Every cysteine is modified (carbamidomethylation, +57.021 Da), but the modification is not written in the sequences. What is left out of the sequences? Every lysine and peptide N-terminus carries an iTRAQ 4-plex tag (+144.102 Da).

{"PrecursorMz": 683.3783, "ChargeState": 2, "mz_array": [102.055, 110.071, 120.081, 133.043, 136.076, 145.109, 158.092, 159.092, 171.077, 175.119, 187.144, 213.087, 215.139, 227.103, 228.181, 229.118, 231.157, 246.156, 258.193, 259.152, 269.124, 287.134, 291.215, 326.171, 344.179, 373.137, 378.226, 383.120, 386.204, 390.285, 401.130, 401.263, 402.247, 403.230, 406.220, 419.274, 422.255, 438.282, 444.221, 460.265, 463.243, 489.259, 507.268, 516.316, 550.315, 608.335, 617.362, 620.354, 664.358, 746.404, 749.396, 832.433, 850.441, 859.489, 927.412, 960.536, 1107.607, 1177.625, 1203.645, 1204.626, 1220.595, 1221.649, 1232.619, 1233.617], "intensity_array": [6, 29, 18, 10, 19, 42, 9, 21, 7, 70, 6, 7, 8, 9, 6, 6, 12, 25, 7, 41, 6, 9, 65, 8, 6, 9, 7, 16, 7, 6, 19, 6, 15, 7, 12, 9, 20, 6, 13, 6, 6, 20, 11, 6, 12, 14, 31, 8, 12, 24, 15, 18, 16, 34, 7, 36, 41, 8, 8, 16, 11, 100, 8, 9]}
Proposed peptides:
1. NFTLETIVER (prob. 99%)
Chemical formula: C58[13C]3H100N15[15N]O19; Calculated monoisotopic mass: 1364.7422 Da; Precursor error: -0.1 ppm; Share of listed intensity explained: 50%; Cleavages seen: 8 of 9; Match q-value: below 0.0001; Precursor neutral mass: 1364.742 Da; Stretches of unproven order: V8-E9
Annotated peaks:
ion	m/z
imm E	102.055
imm F	120.081
whole tag	145.109
y1-NH3	158.092
y1	175.119
TL-CO internal	187.144
TL internal	215.139
VE internal	229.118
a1	231.157
b1	259.152
y2-NH3	287.134
TLE-H2O internal	326.171
TLE internal	344.179
a2	378.226
y3-NH3	386.204
y3	403.230
b2	406.220
b3-H2O	489.259
b3	507.268
y4	516.316
y5	617.362
b4	620.354
y6	746.404
b5	749.396
b6-H2O	832.433
b6	850.441
y7	859.489
y8	960.536
y9	1107.607

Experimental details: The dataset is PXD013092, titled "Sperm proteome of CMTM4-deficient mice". Sample from Mus musculus. Sample conditions: material: sperm; itraq mix: Cmtm4 knockout and wild type. Proteolysis: trypsin. Instrument for these spectra: Q Exactive.